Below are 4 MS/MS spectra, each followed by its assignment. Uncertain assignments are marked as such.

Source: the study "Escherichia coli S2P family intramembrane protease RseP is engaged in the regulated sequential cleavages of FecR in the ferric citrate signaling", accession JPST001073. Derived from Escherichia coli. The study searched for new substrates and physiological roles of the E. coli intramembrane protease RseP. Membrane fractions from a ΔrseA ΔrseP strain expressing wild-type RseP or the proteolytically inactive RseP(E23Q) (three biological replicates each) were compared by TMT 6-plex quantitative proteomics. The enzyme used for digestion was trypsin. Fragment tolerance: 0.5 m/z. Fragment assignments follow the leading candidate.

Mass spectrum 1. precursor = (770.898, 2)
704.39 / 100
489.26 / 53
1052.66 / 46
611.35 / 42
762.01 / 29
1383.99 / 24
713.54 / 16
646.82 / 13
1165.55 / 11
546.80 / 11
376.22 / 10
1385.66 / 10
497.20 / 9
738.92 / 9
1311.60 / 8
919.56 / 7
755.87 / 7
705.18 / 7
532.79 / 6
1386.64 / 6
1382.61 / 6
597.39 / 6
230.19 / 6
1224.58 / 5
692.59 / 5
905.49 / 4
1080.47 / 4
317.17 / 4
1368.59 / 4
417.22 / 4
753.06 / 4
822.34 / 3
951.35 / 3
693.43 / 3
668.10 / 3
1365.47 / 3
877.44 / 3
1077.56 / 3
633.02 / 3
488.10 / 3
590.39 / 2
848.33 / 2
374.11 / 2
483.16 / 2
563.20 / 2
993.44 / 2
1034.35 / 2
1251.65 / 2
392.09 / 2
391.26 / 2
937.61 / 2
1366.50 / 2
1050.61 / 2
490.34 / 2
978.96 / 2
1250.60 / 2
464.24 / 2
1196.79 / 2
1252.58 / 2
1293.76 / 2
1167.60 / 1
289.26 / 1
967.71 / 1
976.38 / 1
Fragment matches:
ion	m/z
b9 2+	704.39
b3	489.26
y7	1052.66
b7 2+	611.35
p-H2O 2+	762.01
b8 2+	646.82
b6 2+	546.80
b5 2+	497.20
y9	1224.58
y6	905.49
b1	317.17
b2	374.11
b5	993.44
b3 isotope	490.34
Rank 1: (+229.16)-SGDFK(+229.16)VEADD (confidence 99%)
PTMs: a TMT 6/10/11-plex tag on the N-terminus and a TMT 6/10/11-plex tag on K5; Calculated mass: 1539.7822 Da; Share of listed intensity explained: 59%; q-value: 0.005; Source protein: Cyclic pyranopterin monophosphate synthase (moaC, P0A740); Order taken from the database: none

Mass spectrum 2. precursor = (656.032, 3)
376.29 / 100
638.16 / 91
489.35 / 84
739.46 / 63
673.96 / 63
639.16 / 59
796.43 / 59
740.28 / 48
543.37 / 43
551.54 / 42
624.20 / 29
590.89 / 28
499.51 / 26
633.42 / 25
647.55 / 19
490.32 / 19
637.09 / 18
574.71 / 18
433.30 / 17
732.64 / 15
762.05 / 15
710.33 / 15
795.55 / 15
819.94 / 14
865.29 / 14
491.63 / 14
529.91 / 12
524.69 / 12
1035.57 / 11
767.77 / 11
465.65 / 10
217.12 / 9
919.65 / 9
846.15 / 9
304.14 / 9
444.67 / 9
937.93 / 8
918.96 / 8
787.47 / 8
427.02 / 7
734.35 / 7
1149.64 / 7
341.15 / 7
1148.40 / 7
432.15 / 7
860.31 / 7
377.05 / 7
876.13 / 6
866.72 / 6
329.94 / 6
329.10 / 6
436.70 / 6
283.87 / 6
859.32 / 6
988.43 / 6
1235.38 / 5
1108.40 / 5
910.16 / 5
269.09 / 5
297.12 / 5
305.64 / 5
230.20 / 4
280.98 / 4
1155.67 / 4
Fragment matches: none made
Rank 1: not identified

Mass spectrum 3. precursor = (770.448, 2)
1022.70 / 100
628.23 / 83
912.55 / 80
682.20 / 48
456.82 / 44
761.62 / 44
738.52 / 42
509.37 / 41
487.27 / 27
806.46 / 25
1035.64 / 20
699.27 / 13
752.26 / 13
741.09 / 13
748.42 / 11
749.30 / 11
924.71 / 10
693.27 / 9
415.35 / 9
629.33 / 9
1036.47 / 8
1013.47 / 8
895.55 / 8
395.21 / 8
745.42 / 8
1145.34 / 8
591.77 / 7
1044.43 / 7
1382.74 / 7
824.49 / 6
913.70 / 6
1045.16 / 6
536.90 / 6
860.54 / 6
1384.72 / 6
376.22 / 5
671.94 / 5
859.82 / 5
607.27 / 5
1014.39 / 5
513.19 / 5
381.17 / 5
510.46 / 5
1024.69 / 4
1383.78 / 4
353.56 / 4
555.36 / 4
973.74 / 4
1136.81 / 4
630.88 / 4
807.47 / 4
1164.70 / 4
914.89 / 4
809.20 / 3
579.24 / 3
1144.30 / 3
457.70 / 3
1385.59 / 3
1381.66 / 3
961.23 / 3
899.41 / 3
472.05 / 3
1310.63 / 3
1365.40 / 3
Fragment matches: none made
Rank 1: unidentified

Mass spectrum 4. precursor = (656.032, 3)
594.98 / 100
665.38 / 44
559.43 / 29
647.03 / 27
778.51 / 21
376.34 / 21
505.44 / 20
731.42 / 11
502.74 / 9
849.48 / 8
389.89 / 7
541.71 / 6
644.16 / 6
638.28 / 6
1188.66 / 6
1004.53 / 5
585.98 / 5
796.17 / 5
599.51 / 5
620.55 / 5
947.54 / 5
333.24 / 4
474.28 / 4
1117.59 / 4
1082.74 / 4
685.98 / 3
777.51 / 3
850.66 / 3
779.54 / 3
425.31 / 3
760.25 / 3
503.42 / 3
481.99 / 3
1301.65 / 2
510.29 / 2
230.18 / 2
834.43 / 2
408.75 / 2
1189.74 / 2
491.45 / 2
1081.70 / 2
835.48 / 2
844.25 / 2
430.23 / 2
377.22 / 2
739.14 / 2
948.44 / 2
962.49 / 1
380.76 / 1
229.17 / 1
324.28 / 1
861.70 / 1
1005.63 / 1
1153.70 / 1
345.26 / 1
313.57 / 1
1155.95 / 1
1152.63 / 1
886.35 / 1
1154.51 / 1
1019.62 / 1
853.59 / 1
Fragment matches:
ion	m/z
b10 2+	594.98
y3	665.38
b9 2+	559.43
y4	778.51
y1	376.34
y2	505.44
b12 2+	731.42
b8 2+	502.74
y5	849.48
y4 2+	389.89
b10	1188.66
b8	1004.53
b10-H2O 2+	585.98
b13 2+	796.17
b7	947.54
y3 2+	333.24
b9	1117.59
b5	777.51
y5 isotope	850.66
y4 isotope	779.54
y5 2+	425.31
y6 2+	481.99
b11	1301.65
y7 2+	510.29
b6	834.43
b2	491.45
y1 isotope	377.22
b7 isotope	948.44
b8 isotope	1005.63
y7	1019.62
Rank 1: (+229.16)-NFQGTGLGLAIC(+57.02)EK(+229.16) (confidence 99%)
PTMs: a TMT 6/10/11-plex tag on the N-terminus, carbamidomethylation on C12 and a TMT 6/10/11-plex tag on K14; Calculated mass: 1965.0759 Da; Share of listed intensity explained: 76%; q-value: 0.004; Source protein: Sensor histidine kinase RcsC (rcsC, P0DMC5); Order taken from the database: N1-F2, Q3-T5